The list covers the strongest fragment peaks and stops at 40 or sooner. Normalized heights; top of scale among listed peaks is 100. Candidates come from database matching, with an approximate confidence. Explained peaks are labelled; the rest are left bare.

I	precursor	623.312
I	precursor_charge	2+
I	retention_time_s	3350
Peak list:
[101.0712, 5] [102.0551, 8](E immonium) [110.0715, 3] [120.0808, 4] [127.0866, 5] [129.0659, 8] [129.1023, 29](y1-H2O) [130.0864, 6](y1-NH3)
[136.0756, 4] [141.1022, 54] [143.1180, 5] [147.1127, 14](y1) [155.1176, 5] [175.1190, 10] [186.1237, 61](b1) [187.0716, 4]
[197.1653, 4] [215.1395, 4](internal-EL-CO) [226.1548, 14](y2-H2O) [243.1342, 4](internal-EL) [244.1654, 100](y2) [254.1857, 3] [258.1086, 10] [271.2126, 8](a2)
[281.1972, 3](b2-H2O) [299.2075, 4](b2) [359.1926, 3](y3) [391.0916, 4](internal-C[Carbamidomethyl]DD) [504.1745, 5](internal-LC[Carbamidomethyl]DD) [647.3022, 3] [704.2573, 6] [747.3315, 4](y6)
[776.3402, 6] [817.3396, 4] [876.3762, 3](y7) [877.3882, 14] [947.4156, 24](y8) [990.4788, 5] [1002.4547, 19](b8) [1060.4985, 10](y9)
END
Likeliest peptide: [Carbamidomethyl]-KIAELC[Carbamidomethyl]DDPK
Assignment confidence: 0.85
Mods: carbamidomethylation on the N-terminus and carbamidomethylation on C6
Molecular formula: C52H88N14O19S
Monoisotopic mass: 1244.6071 Da
Explained intensity: 67%
Cleavages seen: 7 of 9
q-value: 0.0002
Source protein: Vinculin (VCL, P18206)
Neutral mass: 1244.609 Da
Residues the ladder does not order: L5-D7

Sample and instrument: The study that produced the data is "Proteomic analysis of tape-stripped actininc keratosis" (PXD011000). Sample: Homo sapiens. Protein digestion was performed with trypsin. Mass spectrometer: Q Exactive. Fragmentation method: HCD.